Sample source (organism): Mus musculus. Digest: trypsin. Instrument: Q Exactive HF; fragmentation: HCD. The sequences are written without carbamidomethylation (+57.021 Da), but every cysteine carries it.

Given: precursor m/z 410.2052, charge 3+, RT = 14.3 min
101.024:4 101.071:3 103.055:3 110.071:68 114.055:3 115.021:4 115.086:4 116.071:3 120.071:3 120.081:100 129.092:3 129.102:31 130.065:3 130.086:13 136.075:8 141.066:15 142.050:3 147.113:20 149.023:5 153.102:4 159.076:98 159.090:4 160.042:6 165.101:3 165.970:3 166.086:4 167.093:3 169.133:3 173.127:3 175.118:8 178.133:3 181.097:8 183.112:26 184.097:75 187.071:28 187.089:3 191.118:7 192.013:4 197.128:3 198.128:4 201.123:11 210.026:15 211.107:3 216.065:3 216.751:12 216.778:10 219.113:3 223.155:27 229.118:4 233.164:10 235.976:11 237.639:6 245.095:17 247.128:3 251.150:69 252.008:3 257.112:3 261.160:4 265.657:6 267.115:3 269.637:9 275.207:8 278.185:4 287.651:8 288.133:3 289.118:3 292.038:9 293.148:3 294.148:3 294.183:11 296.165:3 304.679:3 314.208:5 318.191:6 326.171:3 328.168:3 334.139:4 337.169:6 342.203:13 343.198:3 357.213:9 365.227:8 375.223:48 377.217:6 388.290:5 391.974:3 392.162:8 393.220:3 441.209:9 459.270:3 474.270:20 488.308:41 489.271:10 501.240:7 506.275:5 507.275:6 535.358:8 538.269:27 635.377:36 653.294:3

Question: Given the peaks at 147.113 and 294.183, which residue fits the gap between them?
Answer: The gap amounts to 147.070; the matching residue is phenylalanine (F) at residue mass 147.068.

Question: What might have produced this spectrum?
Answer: HLPK(succ)DPM(ox)FK (confidence 99%)

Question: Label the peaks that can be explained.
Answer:
110.07	immonium H
120.08	immonium F
129.10	y1-H2O
130.09	y1-NH3
147.11	y1
223.16	a2
237.64	y4-CH4SO(2+)
251.15	b2
269.64	y4(2+)
294.18	y2
337.17	b5-H2O(2+)
377.22	y3-CH4SO
392.16	internal-PM(ox)F
474.27	y4-CH4SO
538.27	y4
653.29	y5

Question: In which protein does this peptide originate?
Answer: Citrate synthase, mitochondrial (Cs, Q9CZU6), residues 367 to 375 (shared; other genes: 1).